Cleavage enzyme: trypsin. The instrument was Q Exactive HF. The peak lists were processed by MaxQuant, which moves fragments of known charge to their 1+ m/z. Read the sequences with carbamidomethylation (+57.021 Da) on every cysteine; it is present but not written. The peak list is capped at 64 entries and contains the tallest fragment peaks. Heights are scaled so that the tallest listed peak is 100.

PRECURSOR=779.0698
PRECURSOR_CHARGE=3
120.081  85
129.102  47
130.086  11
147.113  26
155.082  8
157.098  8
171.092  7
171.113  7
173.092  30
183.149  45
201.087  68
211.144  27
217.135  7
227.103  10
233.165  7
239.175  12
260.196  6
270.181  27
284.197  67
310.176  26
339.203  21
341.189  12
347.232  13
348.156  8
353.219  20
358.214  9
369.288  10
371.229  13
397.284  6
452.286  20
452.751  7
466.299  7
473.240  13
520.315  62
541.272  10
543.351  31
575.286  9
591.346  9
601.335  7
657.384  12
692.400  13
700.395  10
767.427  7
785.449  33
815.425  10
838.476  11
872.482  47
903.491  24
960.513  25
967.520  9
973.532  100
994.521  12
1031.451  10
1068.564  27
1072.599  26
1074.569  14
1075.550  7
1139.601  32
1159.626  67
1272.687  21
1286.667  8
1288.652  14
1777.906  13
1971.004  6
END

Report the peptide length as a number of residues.
Length: 21 residues.

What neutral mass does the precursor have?
2334.188 Da; that is (m/z − 1.00728) times 3.

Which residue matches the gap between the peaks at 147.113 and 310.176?
The match is tyrosine (Y): gap 163.063, residue mass 163.063.

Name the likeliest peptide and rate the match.
AEFPIFDKVDVNGPNTAPIYK, confident, 99%

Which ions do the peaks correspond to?
120.08 is Imm-F, 129.10 is y1-18, 130.09 is y1-17, 147.11 is y1, 173.09 is a2, 201.09 is b2, 310.18 is y2, 348.16 is b3, 358.21 is FPI internal, 473.24 is PIFD internal, 520.32 is y4, 591.35 is y5, 601.34 is PIFDK internal, 692.40 is y6, 903.49 is y8, 960.51 is y9, 994.52 is y18^2, 1074.57 is y10, 1288.65 is y12, 1777.91 is y16, 1971.00 is y18-17

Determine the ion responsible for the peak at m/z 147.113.
The m/z 147.113 peak is y1, meaning the last residue (K), charge 1+.

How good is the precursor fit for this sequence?
The error is -0.9 ppm relative to the theoretical m/z of 779.0705.

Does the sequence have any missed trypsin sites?
1, after K8.

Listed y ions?
y1, y2, y4, y5, y6, y8, y9, y10, y12, y16 and y18.